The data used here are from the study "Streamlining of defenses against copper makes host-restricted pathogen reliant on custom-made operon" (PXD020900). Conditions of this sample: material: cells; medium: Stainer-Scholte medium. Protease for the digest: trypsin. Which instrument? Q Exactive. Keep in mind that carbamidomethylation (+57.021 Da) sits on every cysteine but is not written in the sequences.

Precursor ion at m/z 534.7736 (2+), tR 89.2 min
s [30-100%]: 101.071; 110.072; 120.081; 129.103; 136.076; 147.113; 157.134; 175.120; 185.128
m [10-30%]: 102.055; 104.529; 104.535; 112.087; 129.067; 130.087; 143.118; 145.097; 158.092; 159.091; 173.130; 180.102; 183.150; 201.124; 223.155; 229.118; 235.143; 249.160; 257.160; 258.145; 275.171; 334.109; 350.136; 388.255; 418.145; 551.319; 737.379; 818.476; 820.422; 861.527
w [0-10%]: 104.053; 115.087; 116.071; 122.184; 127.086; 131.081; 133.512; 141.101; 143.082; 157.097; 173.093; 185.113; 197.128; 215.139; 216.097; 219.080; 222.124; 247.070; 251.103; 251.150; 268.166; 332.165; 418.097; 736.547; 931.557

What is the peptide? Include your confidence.
ALM[Oxidation]ADYLQK
Match confidence: 0.99

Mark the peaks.
157.134  a2
136.076  imm Y
129.103  y1-H2O
101.071  imm Q
147.113  y1
185.128  b2
130.087  y1-NH3
258.145  y2-NH3
551.319  y4
388.255  y3
334.109  int M[Oxidation]AD
737.379  y6
350.136  int ADY
257.160  y2-H2O
275.171  y2
820.422  y7-CH4SO
104.053  imm M
268.166  b3-CH4SO
332.165  b3

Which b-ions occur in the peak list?
b2 and b3.